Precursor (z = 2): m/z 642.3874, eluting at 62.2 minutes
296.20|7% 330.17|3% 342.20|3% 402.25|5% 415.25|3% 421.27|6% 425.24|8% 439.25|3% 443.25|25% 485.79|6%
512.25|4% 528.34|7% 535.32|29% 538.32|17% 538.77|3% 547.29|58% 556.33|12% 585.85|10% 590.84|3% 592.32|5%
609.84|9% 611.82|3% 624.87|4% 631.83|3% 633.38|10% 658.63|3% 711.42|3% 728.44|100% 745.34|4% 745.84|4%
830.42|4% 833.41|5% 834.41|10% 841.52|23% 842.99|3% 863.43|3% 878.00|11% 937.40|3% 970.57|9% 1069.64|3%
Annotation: y3 at 402.25, y6 at 728.44, y7 at 841.52, y7^2 at 421.27, y8 at 970.57, y8^2 at 485.79, y9 at 1069.64, y9^2 at 535.32, y10^2 at 585.85, b4 at 443.25, b5 at 556.33, y6-NH3 at 711.42, b3-H2O at 296.20, b4-H2O at 425.24, b5-H2O at 538.32, a4 at 415.25, a5 at 528.34, precursor-H2O^2 at 633.38, internal TVE at 330.17, internal VEI at 342.20, internal VEIP at 439.25
Proposed peptide: LTVEIPTKLNR - 99%
PTMs: none | Precursor mass error: -0.5 ppm | Intensity explained: 67% | Cleavages seen: 6 of 10 | Neutral mass: 1282.760 Da | Residues whose order the peaks leave open: P6-K8, L9-R11

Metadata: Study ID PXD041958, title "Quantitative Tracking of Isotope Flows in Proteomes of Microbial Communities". The study develops a proteomic stable isotope probing method that identifies and quantifies 15N incorporation into thousands of proteins from microbial community samples. It was validated with acid mine drainage biofilm standards of known 15N enrichment and then used to follow 15N flow from established into regrowing biofilms over time. These runs are repeat injections of one dynamic SIP sample at the first time point. Sample conditions: organism: acid mine drainage microbial community; material: biofilm; time: time point 0; setting: laboratory bioreactor, 40 °C, aerobic. The protein sample was treated with trypsin for digestion. The fragmentation method was CID, and the measurements were made on LTQ Orbitrap Velos.